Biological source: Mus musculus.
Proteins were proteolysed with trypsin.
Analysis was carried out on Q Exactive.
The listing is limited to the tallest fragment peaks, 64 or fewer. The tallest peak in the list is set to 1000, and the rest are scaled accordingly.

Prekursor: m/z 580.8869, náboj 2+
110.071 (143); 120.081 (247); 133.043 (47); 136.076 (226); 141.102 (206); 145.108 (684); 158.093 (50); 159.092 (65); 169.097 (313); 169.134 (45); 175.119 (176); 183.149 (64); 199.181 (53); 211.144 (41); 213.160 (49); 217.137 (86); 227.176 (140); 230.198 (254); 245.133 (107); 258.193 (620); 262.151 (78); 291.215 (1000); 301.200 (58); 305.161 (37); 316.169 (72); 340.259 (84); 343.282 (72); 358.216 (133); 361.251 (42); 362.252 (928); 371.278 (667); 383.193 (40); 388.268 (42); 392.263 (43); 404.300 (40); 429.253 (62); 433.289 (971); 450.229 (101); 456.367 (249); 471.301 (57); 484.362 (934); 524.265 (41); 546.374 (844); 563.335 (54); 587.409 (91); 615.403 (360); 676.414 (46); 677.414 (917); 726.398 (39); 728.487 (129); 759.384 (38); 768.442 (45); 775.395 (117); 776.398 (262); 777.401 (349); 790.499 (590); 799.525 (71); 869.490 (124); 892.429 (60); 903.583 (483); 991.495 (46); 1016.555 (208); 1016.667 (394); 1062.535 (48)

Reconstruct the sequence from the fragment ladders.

In neutral form, the 2+ precursor at m/z 580.8869 has a mass of 1159.759 Da.

With water plus a proton (19.018) as the starting point, the y ladder from the C-terminus reads:
y1 291.215: +272.197 = K(+144.10)
y2 362.252: +71.037 = A
y3 433.289: +71.037 = A
y4 546.374: +113.085 = L/I
y5 677.414: +131.040 = M
y6 790.499: +113.085 = L/I
y7 903.583: +113.084 = L/I
Last y -> MH+ (whole peptide): 257.18 = L/I with the terminal +144.10

b series, N-terminal residue first, counted from a proton (1.007):
b1 258.193: +257.186 = L/I with the terminal +144.10
b2 371.278: +113.085 = L/I
b3 484.362: +113.084 = L/I
b4 615.403: +131.041 = M
b5 728.487: +113.084 = L/I
b6 799.525: +71.038 = A
The last b ion falls 343.23 short of MH+ minus water, which corresponds to maybe A + K(+144.10); order not shown

matched_peptide = [iTRAQ4plex]-LLLMLAAK[iTRAQ4plex]; calculated_mass = 1159.761 Da. Caveat: nothing in these steps tells L from I.

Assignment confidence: 99%
Annotated peaks:
145.11  cleaved tag
199.18  int(LL-CO)
217.14  int(LM-CO)
227.18  int(LL)
230.20  a1
245.13  int(LM)
258.19  b1
291.22  y1
316.17  int(MLA)
343.28  a2
358.22  int(LLM)
362.25  y2
371.28  b2
429.25  int(LMLA)
433.29  y3
456.37  a3
471.30  int(LLML)
484.36  b3
546.37  y4
587.41  a4
615.40  b4
677.41  y5
728.49  b5
790.50  y6
799.53  b6
903.58  y7